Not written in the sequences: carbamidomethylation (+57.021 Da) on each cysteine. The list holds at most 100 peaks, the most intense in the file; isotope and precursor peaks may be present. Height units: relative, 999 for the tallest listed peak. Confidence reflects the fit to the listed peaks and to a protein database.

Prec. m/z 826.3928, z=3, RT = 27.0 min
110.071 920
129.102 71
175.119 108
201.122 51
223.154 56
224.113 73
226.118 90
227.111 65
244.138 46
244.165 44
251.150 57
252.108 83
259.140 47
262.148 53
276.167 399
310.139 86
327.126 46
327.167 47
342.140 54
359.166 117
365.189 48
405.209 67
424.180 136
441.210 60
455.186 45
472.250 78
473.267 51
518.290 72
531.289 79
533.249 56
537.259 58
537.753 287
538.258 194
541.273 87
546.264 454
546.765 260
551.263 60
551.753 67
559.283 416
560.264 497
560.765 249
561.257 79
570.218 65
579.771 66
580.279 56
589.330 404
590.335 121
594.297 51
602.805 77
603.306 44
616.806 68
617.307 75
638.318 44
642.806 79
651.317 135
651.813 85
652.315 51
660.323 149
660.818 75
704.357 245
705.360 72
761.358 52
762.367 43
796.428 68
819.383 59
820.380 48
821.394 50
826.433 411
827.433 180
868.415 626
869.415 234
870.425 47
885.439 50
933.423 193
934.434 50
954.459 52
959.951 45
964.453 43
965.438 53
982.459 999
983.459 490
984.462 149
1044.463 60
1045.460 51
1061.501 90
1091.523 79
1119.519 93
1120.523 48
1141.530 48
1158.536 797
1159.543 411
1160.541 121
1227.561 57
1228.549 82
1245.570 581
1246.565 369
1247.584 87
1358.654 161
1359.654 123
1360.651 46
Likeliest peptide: SRDLSPPDNHLSPQNDDALETR (very strong, 99%)
Mods: none
Elemental formula: C101H161N33O40
Cleavages seen: 18 of 21
Residues the ladder does not order: S1-R2, P6-D8
Peak identities:
- 110.07: imm. H
- 175.12: y1
- 201.12: int(LS)
- 223.15: int(HL-CO)
- 224.11: int(NH-CO)
- 226.12: int(PQ)
- 227.11: b2-NH3
- 244.14: b2
- 251.15: int(HL)
- 252.11: int(NH)
- 259.14: y2-NH3
- 276.17: y2
- 310.14: int(PPD)
- 342.14: b3-NH3
- 359.17: b3
- 405.21: y3
- 424.18: int(PPDN)
- 455.19: int(PQND)
- 472.25: b4
- 518.29: y4
- 531.29: a5
- 541.27: b5-H2O
- 551.26: b10-H2O++
- 551.75: b10-NH3++
- 559.28: b5
- 560.26: b10++
- 560.77: b10++ 13C
- 570.22: int(PQNDD)
- 579.77: y10++
- 589.33: y5
- 590.34: y5 13C
- 616.81: b11++
- 617.31: b11++ 13C
- 638.32: b6-H2O
- 651.32: b12-H2O++
- 651.81: b12-H2O++ 13C
- 652.32: b12-H2O++ 13C2
- 660.32: b12++
- 704.36: y6
- 705.36: y6 13C
- 819.38: y7
- 820.38: y7 13C
- 821.39: b15-NH3++
- 868.42: b8
- 869.42: b8 13C
- 870.43: b8 13C2
- 933.42: y8
- 934.43: y8 13C
- 954.46: a9
- 959.95: y17++
- 964.45: b9-H2O
- 965.44: b9-NH3
- 982.46: b9
- 983.46: b9 13C
- 984.46: b9 13C2
- 1044.46: y9-NH3
- 1045.46: y9-NH3 13C
- 1061.50: y9
- 1091.52: a10
- 1119.52: b10
- 1120.52: b10 13C
- 1141.53: y10-NH3
- 1158.54: y10
- 1159.54: y10 13C
- 1160.54: y10 13C2
- 1227.56: y11-H2O
- 1228.55: y11-NH3
- 1245.57: y11
- 1246.57: y11 13C
- 1358.65: y12
- 1359.65: y12 13C
- 1360.65: y12 13C2

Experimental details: Sample conditions: run type: standard. Ion dissociation was performed by HCD. No biological sample was used; the peptides were synthesised.